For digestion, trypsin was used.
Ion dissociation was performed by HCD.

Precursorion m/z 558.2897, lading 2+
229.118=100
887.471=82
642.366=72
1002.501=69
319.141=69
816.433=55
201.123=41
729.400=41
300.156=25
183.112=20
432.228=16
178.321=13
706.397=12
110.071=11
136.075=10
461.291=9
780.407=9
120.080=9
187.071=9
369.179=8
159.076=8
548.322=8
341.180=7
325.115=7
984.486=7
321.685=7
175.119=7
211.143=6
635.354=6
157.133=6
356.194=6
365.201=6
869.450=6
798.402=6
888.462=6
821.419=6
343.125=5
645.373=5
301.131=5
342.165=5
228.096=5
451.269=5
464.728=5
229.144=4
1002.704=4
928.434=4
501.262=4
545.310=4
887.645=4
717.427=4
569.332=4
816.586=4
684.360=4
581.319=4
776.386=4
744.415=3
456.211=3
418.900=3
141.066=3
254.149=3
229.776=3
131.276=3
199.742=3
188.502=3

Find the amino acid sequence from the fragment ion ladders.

The neutral mass is 1114.565 Da for the 2+ precursor at m/z 558.2897.

The y series is read from the C-terminus and starts from water plus a proton (19.018):
y2 319.141: +300.123 = a gap that fits H + Y, or N + W (order open)
y3 432.228: +113.087 = L/I
y4 545.310: +113.082 = L/I
y5 642.366: +97.056 = P
y6 729.400: +87.034 = S
y7 816.433: +87.033 = S
y8 887.471: +71.038 = A
y9 1002.501: +115.030 = D
Gap between the last y ion and the whole peptide (MH+): 113.07 = L/I

b ladder (N-terminus first), start = proton (1.007):
b2 229.118: +228.111 = a gap that fits D + L/I, or E + V, or M + P (order open)
b3 300.156: +71.038 = A
b(n) 684.360: +384.204 = an unresolved gap
What is left from the last b ion to MH+ less water: 413.20 = an unresolved gap

These steps get as far as LDASSPLL{300.123}, leaving the gaps open. I and L are not distinguished.

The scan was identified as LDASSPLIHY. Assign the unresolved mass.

HY accounts for the 300.123 gap (calc. 300.122).
Peptide mass: 1114.566 Da (calculated).

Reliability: firm, 99%
Interpreted peaks: imm H (110.071) | imm Y (136.075) | AS-18 internal (141.066) | AS internal (159.076) | DA internal (187.071) | a2 (201.123) | PL internal (211.143) | b2 (229.118) | b3 (300.156) | y2-18 (301.131) | y2 (319.141) | y5^2+ (321.685) | y6-18^2+ (356.194) | y6^2+ (365.201) | b4-18 (369.179) | y3 (432.228) | b5-18 (456.211) | PLIH internal (461.291) | y4 (545.310) | y5 (642.366) | b7 (684.360) | y6 (729.400) | y7 (816.433) | y8-18 (869.450) | y8 (887.471) | y9-18 (984.486) | y9 (1002.501)